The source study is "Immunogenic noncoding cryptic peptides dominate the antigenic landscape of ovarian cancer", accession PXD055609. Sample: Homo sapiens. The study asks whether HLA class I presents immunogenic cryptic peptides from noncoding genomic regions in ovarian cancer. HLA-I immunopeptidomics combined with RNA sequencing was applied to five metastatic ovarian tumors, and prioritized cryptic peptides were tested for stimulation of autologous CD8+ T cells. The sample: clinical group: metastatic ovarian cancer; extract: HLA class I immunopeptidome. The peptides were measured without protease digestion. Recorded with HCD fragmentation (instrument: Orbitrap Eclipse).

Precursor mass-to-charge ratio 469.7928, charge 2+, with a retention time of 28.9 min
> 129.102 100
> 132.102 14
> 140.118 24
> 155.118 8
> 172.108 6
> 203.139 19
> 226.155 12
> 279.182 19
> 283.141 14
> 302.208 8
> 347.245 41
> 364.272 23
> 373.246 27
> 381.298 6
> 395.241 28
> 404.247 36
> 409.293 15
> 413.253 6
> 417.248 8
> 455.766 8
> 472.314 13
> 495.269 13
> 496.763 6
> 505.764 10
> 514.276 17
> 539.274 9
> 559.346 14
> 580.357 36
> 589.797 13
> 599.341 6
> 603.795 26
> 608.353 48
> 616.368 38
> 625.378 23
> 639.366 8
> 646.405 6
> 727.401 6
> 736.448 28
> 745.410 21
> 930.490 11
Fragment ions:
- 132.102: y1+
- 203.139: y2+
- 395.241: b8-H2O++
- 404.247: b8++
- 495.269: b5+
- 580.357: a6+
- 608.353: b6+
- 736.448: b7+
Likeliest peptide: RPPGSIKAL (prob. 99%)
Mods: none
Molecular formula: C42H75N13O11
Calculated monoisotopic mass: 937.5709 Da
Mass error: +0.2 ppm
Matched intensity: 29%
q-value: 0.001
Source protein: UPF0461 protein C5orf24 (C5orf24, Q7Z6I8)
Organism: Homo sapiens
Neutral mass: 937.571 Da